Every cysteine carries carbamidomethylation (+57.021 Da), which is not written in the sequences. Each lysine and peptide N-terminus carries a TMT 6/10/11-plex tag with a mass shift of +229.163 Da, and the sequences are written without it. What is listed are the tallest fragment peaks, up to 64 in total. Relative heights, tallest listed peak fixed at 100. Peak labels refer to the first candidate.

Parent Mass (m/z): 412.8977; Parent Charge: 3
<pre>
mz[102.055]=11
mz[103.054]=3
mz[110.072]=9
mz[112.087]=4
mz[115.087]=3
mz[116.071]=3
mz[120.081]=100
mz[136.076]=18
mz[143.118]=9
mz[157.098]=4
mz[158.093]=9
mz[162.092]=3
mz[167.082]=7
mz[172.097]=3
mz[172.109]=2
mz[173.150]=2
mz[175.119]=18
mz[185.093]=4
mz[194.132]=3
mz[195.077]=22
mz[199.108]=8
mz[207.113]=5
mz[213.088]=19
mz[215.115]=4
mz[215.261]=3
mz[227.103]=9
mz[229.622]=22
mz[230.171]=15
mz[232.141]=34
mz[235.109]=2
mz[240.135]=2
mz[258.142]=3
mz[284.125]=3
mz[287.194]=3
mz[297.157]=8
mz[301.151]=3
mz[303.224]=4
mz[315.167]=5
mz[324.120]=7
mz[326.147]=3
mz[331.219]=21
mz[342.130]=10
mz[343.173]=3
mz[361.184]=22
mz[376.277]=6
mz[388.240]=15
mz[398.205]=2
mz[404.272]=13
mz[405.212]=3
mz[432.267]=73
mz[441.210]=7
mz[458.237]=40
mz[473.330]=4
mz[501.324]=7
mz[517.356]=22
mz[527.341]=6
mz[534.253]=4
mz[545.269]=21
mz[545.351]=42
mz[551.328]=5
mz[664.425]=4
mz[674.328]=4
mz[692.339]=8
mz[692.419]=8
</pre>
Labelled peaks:
- y1+, 175.119
- y2+, 232.141
- y3+, 361.184
- y4+, 458.237
- y4++, 229.622
- y5+, 545.269
- y6+, 692.339
- b1+, 331.219
- b2+, 432.267
- b3+, 545.351
- b4+, 692.419
- y1-NH3+, 158.093
- y2-NH3+, 215.115
- y3-H2O+, 343.173
- y4-NH3+, 441.210
- y6-H2O+, 674.328
- b3-H2O+, 527.341
- a1+, 303.224
- a2+, 404.272
- a3+, 517.356
- a4+, 664.425
- int SP-CO, 157.098
- int SP-H2O, 167.082
- int SP, 185.093
- int PE-CO, 199.108
- int FS-CO, 207.113
- int PE, 227.103
- int FS, 235.109
- int PEG, 284.125
- immonium E, 102.055
- immonium R-NH3, 112.087
- immonium F, 120.081
- tag ion, 230.171
Leading candidate: TTIFSPEGR, 99%
PTMs: only the fixed ones; Theoretical neutral mass: 1235.6713 Da; Explained intensity: 74%; Bonds covered: 8 of 8; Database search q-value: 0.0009; From protein: Proteasome subunit alpha type-4 (PSMA4, P25789); Residues: 9-17; Protein's organism: Homo sapiens

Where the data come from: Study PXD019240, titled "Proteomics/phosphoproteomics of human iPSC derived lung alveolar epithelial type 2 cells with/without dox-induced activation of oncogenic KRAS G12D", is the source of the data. Material from Homo sapiens was analysed. Sample details: strain: iPSC line with NKX2-1 GFP and SFTPC tdTomato reporters; material: iPSC-derived alveolar epithelial type 2 cells; genotype: doxycycline-inducible KRAS G12D in AAVS1; extract: whole proteome; tmt mix: doxycycline vs vehicle. Proteolytic enzyme: trypsin. Data acquired on Q Exactive HF-X. Note that fragments of known charge are reported as if singly charged.